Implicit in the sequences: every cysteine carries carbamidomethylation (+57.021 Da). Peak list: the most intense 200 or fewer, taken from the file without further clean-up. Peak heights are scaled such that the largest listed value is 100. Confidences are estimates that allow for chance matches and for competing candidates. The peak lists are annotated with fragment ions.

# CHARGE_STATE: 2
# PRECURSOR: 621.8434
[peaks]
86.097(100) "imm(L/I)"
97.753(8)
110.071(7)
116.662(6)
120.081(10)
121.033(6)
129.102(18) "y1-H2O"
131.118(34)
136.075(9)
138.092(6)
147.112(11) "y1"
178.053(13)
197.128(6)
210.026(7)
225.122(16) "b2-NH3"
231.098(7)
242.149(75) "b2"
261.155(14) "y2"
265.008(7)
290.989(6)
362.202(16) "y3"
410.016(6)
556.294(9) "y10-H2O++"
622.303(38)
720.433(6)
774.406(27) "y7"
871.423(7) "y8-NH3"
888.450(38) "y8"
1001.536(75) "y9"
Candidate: IQLNANNITNK (99%)
PTMs: none
Formula: C52H91N17O18
Error: -0.4 ppm
Matched intensity: 69%
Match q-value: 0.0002
Order not fixed by the main ion series: I1-Q2, A5-I8

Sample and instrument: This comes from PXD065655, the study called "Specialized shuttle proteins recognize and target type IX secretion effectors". Sample from Flavobacterium johnsoniae. The study asks which PorP/SprF-like shuttle proteins recognize Type B C-terminal domains (CTDs) of type IX secretion substrates in Flavobacterium johnsoniae. Strains producing sfGFP fused to various CTDs, or periplasmic sfGFP as a control, were cross-linked and anti-GFP pull-downs were analysed by label-free quantitative proteomics, with three biological replicates each injected three times. The sample: strain: CJ1827 (streptomycin-resistant derivative of ATCC 17061); material: cell lysate; medium: Casitone Yeast Extract (CYE); extract: anti-GFP co-immunoprecipitation after DSSO cross-linking. The proteins underwent trypsin digestion. Instrument used: Q Exactive Plus. Note that fragments of known charge are reported as if singly charged.